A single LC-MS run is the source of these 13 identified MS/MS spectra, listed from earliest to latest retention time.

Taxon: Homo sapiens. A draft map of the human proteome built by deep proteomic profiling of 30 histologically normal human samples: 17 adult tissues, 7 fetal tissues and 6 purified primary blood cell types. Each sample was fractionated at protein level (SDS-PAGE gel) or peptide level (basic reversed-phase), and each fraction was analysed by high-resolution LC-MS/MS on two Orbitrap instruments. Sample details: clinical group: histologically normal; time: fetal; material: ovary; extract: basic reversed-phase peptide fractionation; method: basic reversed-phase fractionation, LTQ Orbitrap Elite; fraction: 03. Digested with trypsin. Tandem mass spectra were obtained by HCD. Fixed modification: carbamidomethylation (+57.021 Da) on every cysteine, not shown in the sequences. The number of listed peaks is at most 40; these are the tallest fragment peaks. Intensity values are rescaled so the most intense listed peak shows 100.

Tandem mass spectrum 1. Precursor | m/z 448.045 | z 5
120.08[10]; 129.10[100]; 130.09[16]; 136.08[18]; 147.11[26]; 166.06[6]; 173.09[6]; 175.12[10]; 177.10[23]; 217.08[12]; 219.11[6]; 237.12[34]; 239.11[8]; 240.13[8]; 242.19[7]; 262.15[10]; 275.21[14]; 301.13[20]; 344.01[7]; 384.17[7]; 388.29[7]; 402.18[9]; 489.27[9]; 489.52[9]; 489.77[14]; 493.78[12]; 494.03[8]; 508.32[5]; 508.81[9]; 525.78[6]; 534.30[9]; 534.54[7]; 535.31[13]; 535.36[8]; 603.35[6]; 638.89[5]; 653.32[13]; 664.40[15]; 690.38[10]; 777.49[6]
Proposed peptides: {"TYHTEKAEDKQKLEFLKK": "probable, 90%"}
Explained peaks: y1 = 147.11 | y2 = 275.21 | y3 = 388.29 | y4 = 535.36 | y5 = 664.40 | y6 = 777.49 | y10++ = 638.89 | b3 = 402.18 | y1-H2O = 129.10 | y1-NH3 = 130.09 | y8-H2O++ = 508.32 | y8-NH3++ = 508.81 | b3-H2O = 384.17 | a2 = 237.12 | imm(F) = 120.08 | imm(Y) = 136.08

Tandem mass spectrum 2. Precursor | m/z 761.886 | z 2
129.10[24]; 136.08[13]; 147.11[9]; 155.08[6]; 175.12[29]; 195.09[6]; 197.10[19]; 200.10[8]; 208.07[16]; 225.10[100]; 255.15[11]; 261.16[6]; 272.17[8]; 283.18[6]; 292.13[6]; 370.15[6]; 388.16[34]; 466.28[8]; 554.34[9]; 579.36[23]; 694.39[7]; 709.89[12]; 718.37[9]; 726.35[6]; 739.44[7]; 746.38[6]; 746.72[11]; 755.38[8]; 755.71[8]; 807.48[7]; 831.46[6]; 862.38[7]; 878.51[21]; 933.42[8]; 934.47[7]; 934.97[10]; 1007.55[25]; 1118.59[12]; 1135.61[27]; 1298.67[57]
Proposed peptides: {"SHYQEAIDIYKR": "secure, 99%"}
Explained peaks: y1 = 175.12 | y3 = 466.28 | y4 = 579.36 | y5 = 694.39 | y6 = 807.48 | y7 = 878.51 | y8 = 1007.55 | y9 = 1135.61 | y10 = 1298.67 | y11++ = 718.37 | b2 = 225.10 | b3 = 388.16 | y9-NH3 = 1118.59 | b3-H2O = 370.15 | a2 = 197.10 | internal-YQ = 292.13 | imm(Y) = 136.08

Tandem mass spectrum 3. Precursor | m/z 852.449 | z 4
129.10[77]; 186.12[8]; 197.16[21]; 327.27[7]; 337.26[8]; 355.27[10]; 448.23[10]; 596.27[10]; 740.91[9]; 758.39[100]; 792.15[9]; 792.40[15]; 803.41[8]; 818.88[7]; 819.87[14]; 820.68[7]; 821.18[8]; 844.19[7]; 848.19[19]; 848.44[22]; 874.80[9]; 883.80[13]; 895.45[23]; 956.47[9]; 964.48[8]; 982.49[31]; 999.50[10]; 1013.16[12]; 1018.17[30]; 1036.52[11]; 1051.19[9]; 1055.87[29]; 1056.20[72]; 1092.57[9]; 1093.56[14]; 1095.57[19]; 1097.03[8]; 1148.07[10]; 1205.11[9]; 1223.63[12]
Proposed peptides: {"KILGKNEETLREEEEEKKQLSHPANFGPR": "probable, 90%"}
Explained peaks: y7 = 758.39 | y8 = 895.45 | y8++ = 448.23 | y9 = 982.49 | y10 = 1095.57 | y11 = 1223.63 | y24+++ = 956.47 | y26+++ = 1018.17 | y27+++ = 1055.87 | y27++++ = 792.15 | y28+++ = 1093.56 | b3 = 355.27 | b16++ = 964.48 | b18++ = 1092.57 | b22+++ = 883.80 | b3-H2O = 337.26 | a3 = 327.27 | precursor-NH3++++ = 848.19 | internal-GK = 186.12 | y27++++ isotope = 792.40 | precursor-NH3++++ isotope = 848.44 | y27+++ isotope = 1056.20

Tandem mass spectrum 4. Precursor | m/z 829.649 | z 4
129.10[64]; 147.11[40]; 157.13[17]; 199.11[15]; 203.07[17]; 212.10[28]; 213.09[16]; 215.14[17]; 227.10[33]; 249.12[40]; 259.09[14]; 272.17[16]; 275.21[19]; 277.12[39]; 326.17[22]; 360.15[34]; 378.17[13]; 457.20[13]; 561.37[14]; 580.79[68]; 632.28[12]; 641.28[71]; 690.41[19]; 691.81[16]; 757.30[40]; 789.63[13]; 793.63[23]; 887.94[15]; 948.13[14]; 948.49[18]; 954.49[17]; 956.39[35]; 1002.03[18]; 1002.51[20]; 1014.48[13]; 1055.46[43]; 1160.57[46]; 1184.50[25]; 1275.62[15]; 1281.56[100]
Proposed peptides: {"SGPNTQNEDIEKEVKEEIDPDEEESAKKK": "probable, 90%"}
Explained peaks: y1 = 147.11 | y2 = 275.21 | y5 = 561.37 | y6 = 690.41 | y8 = 948.49 | y10 = 1160.57 | y10++ = 580.79 | y11 = 1275.62 | y15++ = 887.94 | y27++++ = 793.63 | b5 = 457.20 | b27+++ = 1014.48 | y1-H2O = 129.10 | internal-IDP = 326.17

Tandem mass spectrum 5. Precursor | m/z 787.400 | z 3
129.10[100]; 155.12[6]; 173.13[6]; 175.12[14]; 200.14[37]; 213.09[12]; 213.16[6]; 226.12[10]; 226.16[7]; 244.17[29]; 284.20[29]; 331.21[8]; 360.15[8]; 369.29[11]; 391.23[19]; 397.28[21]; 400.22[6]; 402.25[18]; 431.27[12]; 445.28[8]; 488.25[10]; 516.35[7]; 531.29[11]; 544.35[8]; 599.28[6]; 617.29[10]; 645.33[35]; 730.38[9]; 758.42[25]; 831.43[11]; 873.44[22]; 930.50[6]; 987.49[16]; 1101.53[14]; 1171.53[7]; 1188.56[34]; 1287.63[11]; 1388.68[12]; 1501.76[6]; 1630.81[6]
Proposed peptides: {"[Carbamyl]-AKPDFKELTVSNNDINEAGVR": "secure, 99%"}
Explained peaks: y1 = 175.12 | y3 = 331.21 | y4 = 402.25 | y5 = 531.29 | y6 = 645.33 | y7 = 758.42 | y8 = 873.44 | y9 = 987.49 | y10 = 1101.53 | y11 = 1188.56 | y12 = 1287.63 | y13 = 1388.68 | y14 = 1501.76 | y15 = 1630.81 | y11-NH3 = 1171.53 | b2-NH3 = 226.12 | internal-PD = 213.09 | internal-KP = 226.16 | internal-PDF = 360.15 | internal-KPDF = 488.25 | internal-PDFKE = 617.29 | internal-PDFKEL = 730.38

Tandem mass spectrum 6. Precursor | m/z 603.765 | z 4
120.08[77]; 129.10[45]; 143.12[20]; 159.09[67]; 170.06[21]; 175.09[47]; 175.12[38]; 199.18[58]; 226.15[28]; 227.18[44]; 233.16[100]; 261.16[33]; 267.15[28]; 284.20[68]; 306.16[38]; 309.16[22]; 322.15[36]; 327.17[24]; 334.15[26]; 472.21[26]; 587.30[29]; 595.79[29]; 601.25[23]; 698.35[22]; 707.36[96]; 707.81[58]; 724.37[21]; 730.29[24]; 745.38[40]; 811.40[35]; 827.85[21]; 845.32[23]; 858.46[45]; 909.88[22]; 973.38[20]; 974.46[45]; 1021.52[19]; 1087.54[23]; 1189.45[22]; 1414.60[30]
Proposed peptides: {"LFFWM[Oxidation]QEPKTDQDEEHCR": "secure, 99%"}
Explained peaks: y1 = 175.12 | y3 = 472.21 | y4 = 601.25 | y5 = 730.29 | y6 = 845.32 | y7 = 973.38 | y9 = 1189.45 | y11 = 1414.60 | y11++ = 707.81 | y14++ = 909.88 | b2 = 261.16 | y13-NH3++ = 827.85 | a2 = 233.16 | imm(F) = 120.08 | imm(W) = 159.09

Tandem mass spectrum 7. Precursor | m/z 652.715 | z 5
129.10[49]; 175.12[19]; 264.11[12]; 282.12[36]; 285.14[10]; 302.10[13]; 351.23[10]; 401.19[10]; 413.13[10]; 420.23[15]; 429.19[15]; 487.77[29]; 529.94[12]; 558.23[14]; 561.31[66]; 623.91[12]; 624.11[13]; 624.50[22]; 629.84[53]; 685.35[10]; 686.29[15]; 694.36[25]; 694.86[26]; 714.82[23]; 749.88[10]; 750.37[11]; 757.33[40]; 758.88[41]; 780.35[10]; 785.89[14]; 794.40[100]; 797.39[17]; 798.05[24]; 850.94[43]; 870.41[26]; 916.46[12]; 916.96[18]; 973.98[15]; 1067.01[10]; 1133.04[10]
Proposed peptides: {"SGHFEQAIKEGEDMIAEEHFGSEKIRER": "secure, 99%"}
Explained peaks: y1 = 175.12 | y5++ = 351.23 | y8++ = 487.77 | y9++ = 561.31 | y10++ = 629.84 | y10+++ = 420.23 | y11++ = 694.36 | y12++ = 758.88 | y13++ = 794.40 | y13+++ = 529.94 | y14++ = 850.94 | y15++ = 916.46 | y16++ = 973.98 | y18++ = 1067.01 | y20+++ = 797.39 | y26^5 = 623.91 | b3 = 282.12 | b4 = 429.19 | b5 = 558.23 | b6 = 686.29 | b7 = 757.33 | b8 = 870.41 | b13++ = 714.82 | y11-H2O++ = 685.35 | y12-H2O++ = 749.88 | y12-NH3++ = 750.37 | y13-NH3++ = 785.89 | b3-H2O = 264.11 | a4 = 401.19 | internal-HF = 285.14 | internal-GED = 302.10 | y26^5 isotope = 624.11 | y11++ isotope = 694.86 | y15++ isotope = 916.96

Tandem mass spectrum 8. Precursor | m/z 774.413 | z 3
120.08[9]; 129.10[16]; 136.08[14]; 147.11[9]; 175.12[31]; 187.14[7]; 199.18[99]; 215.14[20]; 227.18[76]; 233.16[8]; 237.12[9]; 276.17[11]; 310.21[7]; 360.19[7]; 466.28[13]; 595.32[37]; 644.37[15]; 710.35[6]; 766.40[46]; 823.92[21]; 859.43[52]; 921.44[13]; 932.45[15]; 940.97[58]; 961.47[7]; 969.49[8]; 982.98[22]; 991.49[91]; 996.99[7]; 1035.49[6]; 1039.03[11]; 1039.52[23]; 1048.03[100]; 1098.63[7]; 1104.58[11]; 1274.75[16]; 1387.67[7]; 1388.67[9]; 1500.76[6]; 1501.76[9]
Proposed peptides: {"LLLTYADNILRNPNDEKYR": "secure, 99%"}
Explained peaks: y1 = 175.12 | y3 = 466.28 | y4 = 595.32 | y5 = 710.35 | y7 = 921.44 | y8 = 1035.49 | y12++ = 766.40 | y13++ = 823.92 | y14++ = 859.43 | y15++ = 940.97 | y16++ = 991.49 | y17++ = 1048.03 | y18++ = 1104.58 | b2 = 227.18 | y15-NH3++ = 932.45 | y16-NH3++ = 982.98 | y17-H2O++ = 1039.03 | y17-NH3++ = 1039.52 | a2 = 199.18 | internal-LT-CO = 187.14 | internal-LT = 215.14 | imm(Y) = 136.08

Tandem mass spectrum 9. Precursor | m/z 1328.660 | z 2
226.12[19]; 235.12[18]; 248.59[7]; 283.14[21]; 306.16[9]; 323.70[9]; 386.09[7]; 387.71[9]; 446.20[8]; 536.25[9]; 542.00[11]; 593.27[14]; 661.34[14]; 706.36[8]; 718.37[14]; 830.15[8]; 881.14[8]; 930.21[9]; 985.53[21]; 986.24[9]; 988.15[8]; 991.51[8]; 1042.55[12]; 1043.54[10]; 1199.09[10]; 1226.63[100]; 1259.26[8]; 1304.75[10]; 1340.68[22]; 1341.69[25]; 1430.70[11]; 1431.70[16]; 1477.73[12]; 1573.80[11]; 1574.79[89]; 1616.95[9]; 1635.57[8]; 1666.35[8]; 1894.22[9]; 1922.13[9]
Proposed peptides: {"FLGPQYFQTPHNPSGPGLGNQLMR": "probable, 90%"}
Explained peaks: y2 = 306.16 | y5 = 661.34 | y6 = 718.37 | y9 = 985.53 | y10 = 1042.55 | y12 = 1226.63 | y13 = 1340.68 | y14 = 1477.73 | y15 = 1574.79 | b6 = 706.36 | b12 = 1430.70 | internal-PQ = 226.12 | internal-PH = 235.12 | internal-GPQ = 283.14 | internal-GPQY = 446.20 | internal-PQYF = 536.25 | y13 isotope = 1341.69 | b12 isotope = 1431.70

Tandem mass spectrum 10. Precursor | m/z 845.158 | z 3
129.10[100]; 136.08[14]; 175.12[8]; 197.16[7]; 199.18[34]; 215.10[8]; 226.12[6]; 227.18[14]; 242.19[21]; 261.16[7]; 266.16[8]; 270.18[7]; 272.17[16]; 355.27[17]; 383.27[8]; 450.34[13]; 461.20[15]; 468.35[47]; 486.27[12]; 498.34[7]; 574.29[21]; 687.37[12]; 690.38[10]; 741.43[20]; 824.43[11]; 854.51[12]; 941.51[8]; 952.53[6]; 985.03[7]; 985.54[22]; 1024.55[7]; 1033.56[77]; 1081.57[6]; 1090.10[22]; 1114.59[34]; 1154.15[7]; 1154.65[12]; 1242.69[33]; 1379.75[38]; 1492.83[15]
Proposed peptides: {"ILKLPSFELLHKEMLGGEIIPR": "secure, 99%"}
Explained peaks: y1 = 175.12 | y2 = 272.17 | y4 = 498.34 | y7 = 741.43 | y8 = 854.51 | y9 = 985.54 | y10 = 1114.59 | y11 = 1242.69 | y12 = 1379.75 | y12++ = 690.38 | y13 = 1492.83 | y16++ = 941.51 | y17++ = 985.03 | y18++ = 1033.56 | y19++ = 1090.10 | y20++ = 1154.15 | b2 = 227.18 | b3 = 355.27 | b4 = 468.35 | y18-H2O++ = 1024.55 | b4-H2O = 450.34 | a2 = 199.18 | internal-LK = 242.19 | internal-HK = 266.16 | internal-PSFE = 461.20 | internal-PSFEL = 574.29 | internal-PSFELL = 687.37 | y20++ isotope = 1154.65

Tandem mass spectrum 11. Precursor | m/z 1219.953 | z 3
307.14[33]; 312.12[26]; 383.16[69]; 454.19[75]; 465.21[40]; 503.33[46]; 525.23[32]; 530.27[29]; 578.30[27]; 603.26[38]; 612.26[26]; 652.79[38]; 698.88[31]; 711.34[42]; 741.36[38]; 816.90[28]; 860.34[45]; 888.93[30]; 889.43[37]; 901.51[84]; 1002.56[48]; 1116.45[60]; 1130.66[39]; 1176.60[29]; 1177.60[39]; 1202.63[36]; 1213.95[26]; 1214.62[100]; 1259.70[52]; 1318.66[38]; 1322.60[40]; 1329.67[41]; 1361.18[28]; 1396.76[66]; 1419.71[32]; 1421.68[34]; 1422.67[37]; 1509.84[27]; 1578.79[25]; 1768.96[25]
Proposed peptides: {"RMPCAEDYLSVVLNQLCVLHEKTPVSDRVTK": "probable, 90%"}
Explained peaks: y4 = 503.33 | y8 = 901.51 | y9 = 1002.56 | y10 = 1130.66 | y11 = 1259.70 | y12 = 1396.76 | y12++ = 698.88 | y13 = 1509.84 | y15 = 1768.96 | b7 = 860.34 | b10++ = 612.26 | b11 = 1322.60 | b12 = 1421.68 | b12++ = 711.34 | b15++ = 888.93 | b10-H2O++ = 603.26 | b11-H2O++ = 652.79 | precursor-H2O+++ = 1213.95 | b15++ isotope = 889.43 | b12 isotope = 1422.67

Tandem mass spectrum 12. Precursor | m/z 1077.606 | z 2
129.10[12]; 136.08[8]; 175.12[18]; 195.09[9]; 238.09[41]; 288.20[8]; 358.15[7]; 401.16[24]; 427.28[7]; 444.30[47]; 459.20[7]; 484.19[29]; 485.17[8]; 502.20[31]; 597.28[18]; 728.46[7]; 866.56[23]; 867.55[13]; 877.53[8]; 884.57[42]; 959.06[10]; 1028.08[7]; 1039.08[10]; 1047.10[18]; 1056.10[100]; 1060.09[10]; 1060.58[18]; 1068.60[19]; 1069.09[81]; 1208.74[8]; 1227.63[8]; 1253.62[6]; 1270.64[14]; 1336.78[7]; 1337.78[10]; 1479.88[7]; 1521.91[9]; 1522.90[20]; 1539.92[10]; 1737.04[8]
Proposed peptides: {"[Carbamyl]-GHYTIGKEIIDLVLDRIR": "probable, 90%"}
Explained peaks: y1 = 175.12 | y2 = 288.20 | y3 = 444.30 | y7 = 884.57 | y13 = 1539.92 | y15++ = 877.53 | y16++ = 959.06 | b2 = 238.09 | b3 = 401.16 | b4 = 502.20 | b11 = 1270.64 | y3-NH3 = 427.28 | y7-H2O = 866.56 | y7-NH3 = 867.55 | y10-NH3 = 1208.74 | y11-H2O = 1336.78 | y11-NH3 = 1337.78 | y13-H2O = 1521.91 | y13-NH3 = 1522.90 | y15-NH3 = 1737.04 | b4-H2O = 484.19 | b5-H2O = 597.28 | b11-NH3 = 1253.62 | precursor-H2O++ = 1068.60 | precursor-NH3++ = 1069.09 | imm(Y) = 136.08

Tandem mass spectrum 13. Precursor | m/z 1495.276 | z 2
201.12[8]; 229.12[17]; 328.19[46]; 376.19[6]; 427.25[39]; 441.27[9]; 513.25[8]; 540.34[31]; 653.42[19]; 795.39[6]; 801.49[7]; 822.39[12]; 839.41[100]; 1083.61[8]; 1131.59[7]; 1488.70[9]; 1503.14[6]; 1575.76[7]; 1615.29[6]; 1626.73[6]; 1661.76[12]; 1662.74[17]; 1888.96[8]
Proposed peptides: {"DLVVLLFETALLSSGFSLEDPQTHSNR at M+1": "probable, 90%"}
Explained peaks: y3 = 376.19 | y4 = 513.25 | y7 = 839.41 | y15 = 1661.76 | b2 = 229.12 | b3 = 328.19 | b4 = 427.25 | b5 = 540.34 | b6 = 653.42 | y7-NH3 = 822.39 | b10-H2O = 1083.61 | a2 = 201.12